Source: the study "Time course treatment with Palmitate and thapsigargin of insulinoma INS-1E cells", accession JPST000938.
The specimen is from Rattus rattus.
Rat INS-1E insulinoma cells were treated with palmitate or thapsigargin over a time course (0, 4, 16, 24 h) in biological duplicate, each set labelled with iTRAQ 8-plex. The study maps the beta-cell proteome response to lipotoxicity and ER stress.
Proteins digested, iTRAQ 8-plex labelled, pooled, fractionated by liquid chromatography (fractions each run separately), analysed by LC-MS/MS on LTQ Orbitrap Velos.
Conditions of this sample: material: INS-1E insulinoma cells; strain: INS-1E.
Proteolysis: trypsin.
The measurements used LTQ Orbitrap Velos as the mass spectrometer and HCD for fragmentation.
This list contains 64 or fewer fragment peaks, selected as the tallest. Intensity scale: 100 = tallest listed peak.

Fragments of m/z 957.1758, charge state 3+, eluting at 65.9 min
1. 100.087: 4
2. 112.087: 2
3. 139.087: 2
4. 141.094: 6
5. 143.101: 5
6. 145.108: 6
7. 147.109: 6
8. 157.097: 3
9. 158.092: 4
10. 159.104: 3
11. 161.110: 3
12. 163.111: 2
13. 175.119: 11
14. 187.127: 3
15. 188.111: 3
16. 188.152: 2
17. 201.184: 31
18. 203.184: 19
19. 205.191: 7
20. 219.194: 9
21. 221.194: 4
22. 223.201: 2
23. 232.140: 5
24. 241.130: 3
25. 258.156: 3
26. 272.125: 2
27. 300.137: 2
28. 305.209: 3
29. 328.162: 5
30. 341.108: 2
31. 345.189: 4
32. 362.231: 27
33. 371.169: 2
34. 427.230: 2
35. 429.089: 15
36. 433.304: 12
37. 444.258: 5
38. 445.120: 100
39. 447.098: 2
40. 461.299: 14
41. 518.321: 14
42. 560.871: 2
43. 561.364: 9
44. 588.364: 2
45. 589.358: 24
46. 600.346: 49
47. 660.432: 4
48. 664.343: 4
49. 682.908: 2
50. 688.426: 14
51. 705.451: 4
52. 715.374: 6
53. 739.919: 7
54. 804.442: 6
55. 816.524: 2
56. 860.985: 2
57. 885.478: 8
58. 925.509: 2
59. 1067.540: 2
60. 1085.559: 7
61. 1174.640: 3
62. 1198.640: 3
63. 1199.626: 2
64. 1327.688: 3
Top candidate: (itraq8)-GVGAVK(itraq8)ENDEIEAGIDGVVSM(ox)R
Probability correct: 99%
Calculated mass: 2868.5112 Da
Precursor error: -2.0 ppm
Neutral mass: 2868.506 Da
Ions assigned:
imm(R-NH3)	112.087
y(1)-NH3	158.092
y(1)	175.119
y(2)-CH4SO	258.156
int DGV	272.125
tag ion	305.209
y(3)-CH4SO	345.189
b(1)	362.231
a(2)	433.304
y(4)-CH4SO	444.258
b(2)	461.299
b(3)	518.321
b(6)(2+)	560.871
a(4)	561.364
b(4)	589.358
y(6)-CH4SO	600.346
a(5)	660.432
y(6)	664.343
b(5)	688.426
y(7)-CH4SO	715.374
b(9)(2+)	739.919
b(10)(2+)	804.442
b(11)(2+)	860.985
y(9)-CH4SO	885.478
b(12)(2+)	925.509
y(11)-CH4SO	1085.559
y(12)-CH4SO	1198.640
y(12)-CH4SO 13C	1199.626
y(13)-CH4SO	1327.688